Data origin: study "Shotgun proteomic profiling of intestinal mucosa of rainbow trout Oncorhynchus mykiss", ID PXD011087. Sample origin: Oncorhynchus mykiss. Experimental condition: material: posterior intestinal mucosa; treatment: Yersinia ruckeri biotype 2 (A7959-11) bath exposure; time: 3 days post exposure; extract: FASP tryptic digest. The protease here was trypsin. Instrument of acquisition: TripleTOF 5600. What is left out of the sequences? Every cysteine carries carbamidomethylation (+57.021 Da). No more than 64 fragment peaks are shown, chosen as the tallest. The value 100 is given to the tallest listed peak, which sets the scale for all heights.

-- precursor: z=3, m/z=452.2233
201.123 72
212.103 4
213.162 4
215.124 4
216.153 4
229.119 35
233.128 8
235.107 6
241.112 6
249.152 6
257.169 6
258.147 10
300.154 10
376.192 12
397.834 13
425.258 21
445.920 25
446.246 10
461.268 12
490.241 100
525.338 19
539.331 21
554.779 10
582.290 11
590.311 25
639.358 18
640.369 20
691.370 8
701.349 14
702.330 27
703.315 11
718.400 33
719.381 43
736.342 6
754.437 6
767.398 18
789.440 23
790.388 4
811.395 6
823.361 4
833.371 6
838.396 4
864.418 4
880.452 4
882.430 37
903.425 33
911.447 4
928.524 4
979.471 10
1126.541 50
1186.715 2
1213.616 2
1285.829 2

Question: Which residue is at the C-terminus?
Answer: Lysine, symbol K.

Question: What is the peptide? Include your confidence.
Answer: DLFPYEEGKEK, very high, 99%

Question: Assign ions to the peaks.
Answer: 201.123 [a2], 229.119 [b2], 258.147 [y2-H2O], 376.192 [b3], 461.268 [y4], 490.241 [y8²⁺], 554.779 [y9-H2O²⁺], 590.311 [y5], 701.349 [y6-H2O], 702.330 [y6-NH3], 864.418 [y7-H2O], 882.430 [y7], 979.471 [y8], 1126.541 [y9]

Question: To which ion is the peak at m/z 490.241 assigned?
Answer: That peak, m/z 490.241, is y8²⁺: the last 8 residues (PYEEGKEK), charge 2+.

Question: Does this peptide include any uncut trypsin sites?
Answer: 1 missed: after K9.

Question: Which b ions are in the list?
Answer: b2 and b3.